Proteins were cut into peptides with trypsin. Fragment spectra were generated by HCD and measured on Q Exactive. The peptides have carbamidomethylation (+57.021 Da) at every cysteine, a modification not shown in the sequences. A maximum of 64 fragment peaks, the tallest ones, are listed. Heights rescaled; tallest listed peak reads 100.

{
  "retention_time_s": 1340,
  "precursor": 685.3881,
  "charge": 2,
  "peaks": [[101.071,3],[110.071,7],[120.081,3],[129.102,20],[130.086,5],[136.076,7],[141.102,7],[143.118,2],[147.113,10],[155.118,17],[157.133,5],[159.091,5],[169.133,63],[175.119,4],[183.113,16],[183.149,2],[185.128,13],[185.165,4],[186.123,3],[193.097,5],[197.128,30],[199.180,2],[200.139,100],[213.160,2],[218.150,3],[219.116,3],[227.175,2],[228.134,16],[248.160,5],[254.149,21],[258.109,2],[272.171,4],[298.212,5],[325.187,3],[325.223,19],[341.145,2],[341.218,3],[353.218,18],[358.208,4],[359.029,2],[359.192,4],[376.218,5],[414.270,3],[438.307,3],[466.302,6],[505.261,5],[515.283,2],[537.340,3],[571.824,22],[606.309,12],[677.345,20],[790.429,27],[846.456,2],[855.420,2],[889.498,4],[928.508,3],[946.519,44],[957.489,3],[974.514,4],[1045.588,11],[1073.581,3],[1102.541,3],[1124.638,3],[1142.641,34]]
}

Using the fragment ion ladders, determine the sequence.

The precursor ion (m/z 685.3881, charge 2+) has a neutral mass of 1368.762 Da.

The y series goes from the C-terminus, and its starting value is water plus a proton (19.018):
y1 147.113: +128.095 = K
y2 248.160: +101.047 = T
y3 376.218: +128.058 = Q
y4 505.261: +129.043 = E
y5 606.309: +101.048 = T
y6 677.345: +71.036 = A
y7 790.429: +113.084 = L/I
y8 889.498: +99.069 = V
y9 946.519: +57.021 = G
y10 1045.588: +99.069 = V
y11 1142.641: +97.053 = P
From the final y ion to the full peptide (MH+): 227.13 = maybe A + R, or L/I + N, or Q + V; order not shown

b series (read from the N-terminus; start 1.007, a proton):
b2 228.134: +227.127 = maybe A + R, or L/I + N, or Q + V; order not shown
b3 325.187: +97.053 = P

These steps get as far as <227.127>PVGVLATEQTK, leaving the gaps open. Any L could be I.

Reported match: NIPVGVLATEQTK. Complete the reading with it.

Gap 227.127 -> NI (227.127)
Its calculated mass is 1368.761 Da, and the precursor gives 1368.762.

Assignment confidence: very strong, 99%
Annotation: a2 at 200.139; int. PV-CO at 169.133; y9 at 946.519; y11 at 1142.641; int. PV at 197.128; y7 at 790.429; y11(2+) at 571.824; int. PVG at 254.149; y1-H2O at 129.102; y6 at 677.345; int. PVGV at 353.218; b2 at 228.134; int. LA at 185.128; y5 at 606.309; y10 at 1045.588; y1 at 147.113; int. PVGVL at 466.302; y1-NH3 at 130.086; y4 at 505.261; int. LA-CO at 157.133; y3 at 376.218; y2 at 248.160; y8 at 889.498; y3-NH3 at 359.192; y3-H2O at 358.208; int. VL-CO at 185.165; y9-H2O at 928.508; b3 at 325.187; int. PVGVLA at 537.340; imm(Q) at 101.071; y11-H2O at 1124.638; int. GVLA at 341.218; int. VL at 213.160; int. EQ at 258.109